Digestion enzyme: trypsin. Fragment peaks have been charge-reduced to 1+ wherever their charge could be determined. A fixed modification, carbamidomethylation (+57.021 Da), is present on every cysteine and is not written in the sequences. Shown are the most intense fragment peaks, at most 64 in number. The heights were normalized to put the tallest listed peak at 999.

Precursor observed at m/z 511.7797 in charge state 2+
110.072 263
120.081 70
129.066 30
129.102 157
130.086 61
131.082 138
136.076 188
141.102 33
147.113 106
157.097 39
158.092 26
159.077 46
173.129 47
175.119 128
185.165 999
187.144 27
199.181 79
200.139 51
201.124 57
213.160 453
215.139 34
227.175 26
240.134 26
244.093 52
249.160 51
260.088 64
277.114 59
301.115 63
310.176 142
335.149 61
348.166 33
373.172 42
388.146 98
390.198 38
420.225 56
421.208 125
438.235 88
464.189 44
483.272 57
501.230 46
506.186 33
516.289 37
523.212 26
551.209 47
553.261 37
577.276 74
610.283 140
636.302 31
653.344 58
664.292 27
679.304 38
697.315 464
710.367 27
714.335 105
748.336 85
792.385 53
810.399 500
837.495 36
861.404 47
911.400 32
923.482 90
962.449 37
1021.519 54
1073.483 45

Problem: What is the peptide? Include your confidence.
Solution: VLLSGDQYK
Probability correct: 99%

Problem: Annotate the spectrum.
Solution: y1 = 147.113, y2 = 310.176, y3 = 438.235, y4 = 553.261, y5 = 610.283, y6 = 697.315, y7 = 810.399, y8 = 923.482, b2 = 213.160, y1-H2O = 129.102, y1-NH3 = 130.086, y3-H2O = 420.225, y3-NH3 = 421.208, y6-H2O = 679.304, y7-H2O = 792.385, a2 = 185.165, internal LS-CO = 173.129, internal LL-CO = 199.181, internal LS = 201.124, internal LL = 227.175, internal DQ = 244.093, internal SGD = 260.088, internal GDQ = 301.115, internal LSGD = 373.172, internal SGDQ = 388.146, Imm-Y = 136.076